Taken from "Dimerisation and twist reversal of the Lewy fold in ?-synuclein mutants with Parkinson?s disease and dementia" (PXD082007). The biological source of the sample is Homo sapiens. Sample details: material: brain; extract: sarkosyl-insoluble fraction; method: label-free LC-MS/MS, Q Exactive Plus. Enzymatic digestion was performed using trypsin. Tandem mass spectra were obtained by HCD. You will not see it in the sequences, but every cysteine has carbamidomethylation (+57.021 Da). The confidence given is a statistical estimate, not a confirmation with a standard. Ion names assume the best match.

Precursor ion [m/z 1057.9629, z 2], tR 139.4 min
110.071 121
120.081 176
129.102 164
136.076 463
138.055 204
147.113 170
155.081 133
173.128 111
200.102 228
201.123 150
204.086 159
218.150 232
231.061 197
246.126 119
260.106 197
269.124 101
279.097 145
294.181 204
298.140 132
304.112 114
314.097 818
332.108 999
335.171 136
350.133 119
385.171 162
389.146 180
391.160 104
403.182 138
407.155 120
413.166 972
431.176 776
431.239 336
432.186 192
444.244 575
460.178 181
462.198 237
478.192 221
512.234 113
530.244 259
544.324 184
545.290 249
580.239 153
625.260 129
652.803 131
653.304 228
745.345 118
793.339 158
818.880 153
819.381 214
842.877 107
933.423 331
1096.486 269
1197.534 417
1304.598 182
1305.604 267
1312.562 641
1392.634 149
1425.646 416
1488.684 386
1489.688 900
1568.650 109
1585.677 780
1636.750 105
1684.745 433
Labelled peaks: 110.071: imm(H) | 120.081: imm(F) | 129.102: y1-H2O | 136.076: imm(Y) | 147.113: y1 | 173.128: internal TV-CO | 201.123: internal TV | 231.061: b2 | 260.106: internal VC | 294.181: y2 | 304.112: a3 | 314.097: b3-H2O | 332.108: b3 | 389.146: internal CLD | 403.182: a4 | 413.166: b4-H2O | 431.176: b4 | 431.239: y3 | 512.234: b5-H2O | 530.244: b5 | 544.324: y4 | 793.339: y12(2+) | 819.381: y6 | 842.877: y13(2+) | 933.423: y7 | 1096.486: y8 | 1197.534: y9 | 1312.562: y10 | 1425.646: y11 | 1568.650: y12-NH3 | 1585.677: y12 | 1684.745: y13
Peptide matches:
  DDTVVCLDTYNCDLHFK | near certain, 99%
Theoretical neutral mass: 2113.9085 Da
Share of listed intensity explained: 62%
Backbone bonds with an ion: 14 of 16
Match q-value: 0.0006
From protein: Heterogeneous nuclear ribonucleoprotein U (HNRNPU, Q00839)
Organism: Homo sapiens
Observed mass: 2113.911 Da
Termini: one end was not made by the enzyme
Order not shown by the fragments: C12-D13